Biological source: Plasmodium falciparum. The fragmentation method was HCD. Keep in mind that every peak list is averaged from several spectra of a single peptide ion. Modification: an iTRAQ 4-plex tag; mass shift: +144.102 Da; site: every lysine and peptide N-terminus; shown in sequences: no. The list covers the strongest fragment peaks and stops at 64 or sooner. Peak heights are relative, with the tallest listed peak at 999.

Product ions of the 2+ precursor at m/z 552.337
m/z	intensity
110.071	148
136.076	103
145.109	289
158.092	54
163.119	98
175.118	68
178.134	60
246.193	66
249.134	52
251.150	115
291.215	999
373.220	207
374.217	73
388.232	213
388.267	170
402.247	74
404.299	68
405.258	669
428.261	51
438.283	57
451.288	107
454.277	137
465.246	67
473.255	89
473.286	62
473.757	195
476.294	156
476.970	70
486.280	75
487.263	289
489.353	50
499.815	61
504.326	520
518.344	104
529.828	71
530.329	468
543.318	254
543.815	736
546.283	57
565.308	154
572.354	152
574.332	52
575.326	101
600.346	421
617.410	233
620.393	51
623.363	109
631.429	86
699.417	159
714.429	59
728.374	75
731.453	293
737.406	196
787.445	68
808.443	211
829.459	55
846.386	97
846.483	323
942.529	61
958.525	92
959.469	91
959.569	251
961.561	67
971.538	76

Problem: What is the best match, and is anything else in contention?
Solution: IDNLVNK
Chance of being right: 99%

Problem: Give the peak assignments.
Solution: {"intact tag": 145.11, "y1": 291.22, "b2": 373.22, "b2 isotope": 374.22, "y2-NH3": 388.23, "y2": 405.26, "b3": 487.26, "y3": 504.33, "a4": 572.35, "b4": 600.35, "y4": 617.41, "b5": 699.42, "y5-NH3": 714.43, "y5": 731.45, "y6-NH3": 829.46, "y6": 846.48}

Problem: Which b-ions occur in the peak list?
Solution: b2, b3, b4 and b5.

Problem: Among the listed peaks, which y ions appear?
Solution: y1, y2, y3, y4, y5 and y6.